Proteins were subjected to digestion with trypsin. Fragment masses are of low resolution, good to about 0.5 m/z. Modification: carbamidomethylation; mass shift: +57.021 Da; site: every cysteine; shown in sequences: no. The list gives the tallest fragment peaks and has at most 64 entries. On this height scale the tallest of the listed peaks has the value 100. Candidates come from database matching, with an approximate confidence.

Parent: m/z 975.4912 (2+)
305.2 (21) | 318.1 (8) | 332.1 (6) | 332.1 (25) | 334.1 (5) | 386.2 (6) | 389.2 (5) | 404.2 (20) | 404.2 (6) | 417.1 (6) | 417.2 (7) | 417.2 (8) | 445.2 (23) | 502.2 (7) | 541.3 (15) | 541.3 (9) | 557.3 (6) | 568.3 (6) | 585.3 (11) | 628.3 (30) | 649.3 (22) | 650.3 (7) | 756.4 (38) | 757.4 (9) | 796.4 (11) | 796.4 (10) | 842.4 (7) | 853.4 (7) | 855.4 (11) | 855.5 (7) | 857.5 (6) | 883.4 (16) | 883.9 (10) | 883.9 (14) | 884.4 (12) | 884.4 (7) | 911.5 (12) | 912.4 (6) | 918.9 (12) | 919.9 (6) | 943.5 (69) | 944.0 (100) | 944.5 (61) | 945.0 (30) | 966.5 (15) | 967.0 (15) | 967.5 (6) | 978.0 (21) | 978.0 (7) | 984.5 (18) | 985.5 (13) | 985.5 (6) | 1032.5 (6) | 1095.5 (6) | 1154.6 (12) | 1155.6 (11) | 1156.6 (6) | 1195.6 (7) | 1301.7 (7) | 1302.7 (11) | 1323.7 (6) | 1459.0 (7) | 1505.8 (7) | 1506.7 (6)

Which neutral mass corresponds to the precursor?
Subtract 1.00728 from the m/z and multiply the result by 2: 1948.968 Da.

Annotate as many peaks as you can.
y(3) +TGK: 305.2
y(4) +V: 404.2
y(5) +H: 541.3
y(6) +S: 628.3
y(7) +Q: 756.4
y(8) +V: 855.4
y(9) +E: 984.5
y(11) +GL: 1154.6
y(12) +F: 1301.7
y(14) +GM(ox): 1505.8
y(16)++ +M(ox)I: 883.4
y(17)++ +A: 918.9
b(3) +LAM(ox): 332.1
b(4) +I: 445.2
b(5) +G: 502.2
b(6) +M(ox): 649.3
b(7) +F: 796.4
b(8) +G: 853.4
b(10) +LE: 1095.5
y(4)-H2O: 386.2
a(4): 417.2
b(6) isotope: 650.3
y(7) isotope: 757.4
y(9) isotope: 985.5
y(11) isotope: 1155.6
y(14) isotope: 1506.7

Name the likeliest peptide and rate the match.
#1 LAM(ox)IGM(ox)FGLEVQSHVTGK (almost certain, 99%)

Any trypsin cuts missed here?
Missed cleavages: none.

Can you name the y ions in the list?
y3, y4, y5, y6, y7, y8, y9, y11, y12, y14, y16 and y17.

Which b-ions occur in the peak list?
b3, b4, b5, b6, b7, b8 and b10.

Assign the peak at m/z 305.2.
m/z: 305.2 | Ion: y(3) | Description: the last 3 residues (TGK), charge 1+